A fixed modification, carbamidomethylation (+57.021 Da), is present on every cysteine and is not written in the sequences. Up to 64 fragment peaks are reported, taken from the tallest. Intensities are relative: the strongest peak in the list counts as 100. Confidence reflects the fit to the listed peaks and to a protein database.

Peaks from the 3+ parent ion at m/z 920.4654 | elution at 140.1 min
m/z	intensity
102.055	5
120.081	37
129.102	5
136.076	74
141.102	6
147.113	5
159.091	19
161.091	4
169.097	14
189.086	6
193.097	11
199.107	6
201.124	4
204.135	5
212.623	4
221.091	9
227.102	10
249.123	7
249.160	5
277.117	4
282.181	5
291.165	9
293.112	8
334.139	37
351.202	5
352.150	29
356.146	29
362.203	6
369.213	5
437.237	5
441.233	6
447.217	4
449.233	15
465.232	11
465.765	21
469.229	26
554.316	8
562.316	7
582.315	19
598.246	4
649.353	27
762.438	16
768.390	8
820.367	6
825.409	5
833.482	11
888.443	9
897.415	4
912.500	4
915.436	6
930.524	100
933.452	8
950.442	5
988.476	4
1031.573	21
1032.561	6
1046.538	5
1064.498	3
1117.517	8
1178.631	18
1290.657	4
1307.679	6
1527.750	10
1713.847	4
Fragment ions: E immonium = 102.055, F immonium = 120.081, y1-H2O = 129.102, Y immonium = 136.076, int. PA-CO = 141.102, y1 = 147.113, W immonium = 159.091, a2 = 161.091, int. PA = 169.097, b2 = 189.086, int. GY-CO = 193.097, int. TP = 199.107, int. IS = 201.124, y2 = 204.135, int. GY = 221.091, int. PE = 227.102, int. FT = 249.123, int. EF = 277.117, int. PAI = 282.181, y3 = 291.165, int. YE = 293.112, b3-H2O = 334.139, b3 = 352.150, int. PEE = 356.146, y4 = 362.203, int. PAIS = 369.213, a4 = 437.237, b4-H2O = 447.217, y5 = 449.233, b4 = 465.232, y10(2+) = 465.765, int. LPEE = 469.229, y6 = 562.316, int. PEEIL = 582.315, y7 = 649.353, y8 = 762.438, int. PEEILW = 768.390, b7 = 820.367, b8-H2O = 915.436, y10 = 930.524, b8 = 933.452, y11 = 1031.573, b9 = 1046.538, y12 = 1178.631, y13-NH3 = 1290.657, y13 = 1307.679, y15 = 1527.750, y16 = 1713.847
Leading candidate: TSYLPEEILWGYEFTPAISLSASGK (prob. 0.99)
Modifications: none; Chemical formula: C129H191N27O40; Error: +0.1 ppm; Share of listed intensity explained: 89%; Cleavages seen: 19 of 24; Species: Mus musculus; Measured neutral mass: 2758.374 Da

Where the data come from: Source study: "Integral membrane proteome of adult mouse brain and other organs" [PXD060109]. The origin of the sample is Mus musculus. Sample details: genotype: wild type; material: forebrain; extract: integral membrane fraction (carbonate-extracted); time: adult. The proteins had been digested by trypsin.